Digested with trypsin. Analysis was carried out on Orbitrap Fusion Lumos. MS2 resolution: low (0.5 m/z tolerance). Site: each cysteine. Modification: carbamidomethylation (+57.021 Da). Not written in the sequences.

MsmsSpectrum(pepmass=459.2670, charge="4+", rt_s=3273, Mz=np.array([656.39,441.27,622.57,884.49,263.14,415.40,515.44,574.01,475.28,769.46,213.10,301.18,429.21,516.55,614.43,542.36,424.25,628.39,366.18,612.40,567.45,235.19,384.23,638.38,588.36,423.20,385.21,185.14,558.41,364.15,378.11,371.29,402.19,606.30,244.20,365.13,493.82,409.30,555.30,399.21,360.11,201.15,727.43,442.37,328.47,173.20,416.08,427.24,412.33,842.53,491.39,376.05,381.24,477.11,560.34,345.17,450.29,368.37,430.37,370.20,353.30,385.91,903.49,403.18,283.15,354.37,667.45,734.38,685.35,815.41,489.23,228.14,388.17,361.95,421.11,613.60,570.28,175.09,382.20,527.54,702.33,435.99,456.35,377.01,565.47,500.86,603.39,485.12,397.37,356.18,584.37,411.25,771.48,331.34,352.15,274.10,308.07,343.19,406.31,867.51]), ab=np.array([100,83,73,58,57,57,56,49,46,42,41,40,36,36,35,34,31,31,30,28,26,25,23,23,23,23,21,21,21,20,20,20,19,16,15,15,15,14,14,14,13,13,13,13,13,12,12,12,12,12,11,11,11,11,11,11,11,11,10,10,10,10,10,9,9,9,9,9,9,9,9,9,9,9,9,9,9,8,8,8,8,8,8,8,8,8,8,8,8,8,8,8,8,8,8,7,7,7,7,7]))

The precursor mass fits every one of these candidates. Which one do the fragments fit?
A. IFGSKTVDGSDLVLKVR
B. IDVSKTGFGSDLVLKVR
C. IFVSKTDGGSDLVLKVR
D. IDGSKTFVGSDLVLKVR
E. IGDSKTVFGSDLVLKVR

The answer is E, IGDSKTVFGSDLVLKVR. b and y ions matched: 15 for A, 18 for B, 14 for C, 18 for D and 21 for E.

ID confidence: 99%
Explained peaks: 175.09 y_1; 274.10 y_2; 402.19 y_3; 515.44 y_4; 614.43 y_5; 308.07 y_5^2+; 727.43 y_6; 842.53 y_7; 493.82 y_9^2+; 567.45 y_10^2+; 667.45 y_12^2+; 584.37 b_6-H2O